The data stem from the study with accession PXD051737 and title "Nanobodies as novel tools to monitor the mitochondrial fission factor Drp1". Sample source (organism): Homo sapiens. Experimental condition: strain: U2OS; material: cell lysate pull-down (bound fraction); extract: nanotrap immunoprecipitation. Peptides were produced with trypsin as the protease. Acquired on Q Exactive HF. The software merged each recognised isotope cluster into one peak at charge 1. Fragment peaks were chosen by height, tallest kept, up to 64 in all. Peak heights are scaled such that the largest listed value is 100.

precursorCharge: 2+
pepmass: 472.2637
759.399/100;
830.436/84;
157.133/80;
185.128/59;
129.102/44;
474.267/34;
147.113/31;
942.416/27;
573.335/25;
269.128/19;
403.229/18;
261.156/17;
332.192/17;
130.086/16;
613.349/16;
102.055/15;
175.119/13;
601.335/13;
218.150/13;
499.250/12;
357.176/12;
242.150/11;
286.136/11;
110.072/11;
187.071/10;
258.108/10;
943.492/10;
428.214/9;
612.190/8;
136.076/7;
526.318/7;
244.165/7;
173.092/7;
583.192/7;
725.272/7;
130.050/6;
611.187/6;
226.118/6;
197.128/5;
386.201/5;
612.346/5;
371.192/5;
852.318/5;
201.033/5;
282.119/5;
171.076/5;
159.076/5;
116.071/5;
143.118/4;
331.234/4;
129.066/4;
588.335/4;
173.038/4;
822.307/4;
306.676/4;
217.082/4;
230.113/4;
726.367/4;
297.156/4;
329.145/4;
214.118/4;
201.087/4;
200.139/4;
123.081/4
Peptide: IAGQ(+0.98)VAAANK
Estimated probability: 99%
Formula: C40H70N12O14; Calculated mass: 942.5134 Da; Precursor mass error: -0.6 ppm; Cleavages seen: 9 of 9; Protein match: Small ribosomal subunit protein eS19 (RPS19, P39019); Organism: Homo sapiens; Measured neutral mass: 942.513 Da; Stretches of unproven order: none
Marked peaks:
mz,ion
759.399,y(8)
830.436,y(9)
157.133,a(2)
185.128,b(2)
129.102,y(1)-H2O
474.267,y(5)
147.113,y(1)
573.335,y(6)
403.229,y(4)
261.156,y(2)
332.192,y(3)
130.086,y(1)-NH3
357.176,internal-AGQ(+0.98)V
242.150,b(3)
187.071,internal-GQ(+0.98)
258.108,internal-AGQ(+0.98)
386.201,y(4)-NH3
371.192,b(4)
159.076,internal-GQ(+0.98)-CO
129.066,internal-AG
214.118,internal-AAA